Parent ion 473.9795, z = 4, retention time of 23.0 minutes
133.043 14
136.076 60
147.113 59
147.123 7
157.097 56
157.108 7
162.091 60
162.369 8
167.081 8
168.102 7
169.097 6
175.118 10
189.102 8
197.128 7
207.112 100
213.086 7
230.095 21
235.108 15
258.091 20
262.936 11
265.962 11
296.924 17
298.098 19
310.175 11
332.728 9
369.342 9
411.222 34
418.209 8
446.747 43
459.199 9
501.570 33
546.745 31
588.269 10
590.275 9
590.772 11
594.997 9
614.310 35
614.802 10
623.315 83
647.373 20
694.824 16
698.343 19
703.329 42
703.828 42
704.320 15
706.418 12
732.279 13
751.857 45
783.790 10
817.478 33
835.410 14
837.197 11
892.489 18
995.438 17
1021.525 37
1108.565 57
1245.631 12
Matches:
1. GVFSPC[Carbamidomethyl]HSEIRPDTYK - 99%
Mods: carbamidomethylation on C6
Elemental formula: C83H125N23O26S
Theoretical neutral mass: 1891.8887 Da
Precursor error: +0.1 ppm
Intensity explained: 61%
Order not shown by the fragments: G1-V2, F3-S4, I10-D13
Peaks accounted for:
- y1, 147.113
- y2, 310.175
- y3, 411.222
- y7, 892.489
- y7^2, 446.747
- y8, 1021.525
- y9, 1108.565
- y10, 1245.631
- y11^2, 703.329
- y12^2, 751.857
- y12^3, 501.570
- b2, 157.097
- y10-H2O^2, 614.310
- y10-NH3^2, 614.802
- y11-NH3^2, 694.824
- int(FS-CO), 207.112
- int(PD), 213.086
- int(PC[Carbamidomethyl]-CO), 230.095
- int(FS), 235.108
- int(PC[Carbamidomethyl]), 258.091
- int(C[Carbamidomethyl]H), 298.098
- Imm-C(cam), 133.043
- Imm-Y, 136.076
- y11^2 13C, 703.828

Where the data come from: The sample material stems from Salmo salar. Sample details: material: skin mucus; time: 7 weeks of feeding. Protease for the digest: trypsin. Recorded with HCD fragmentation (instrument: Q Exactive).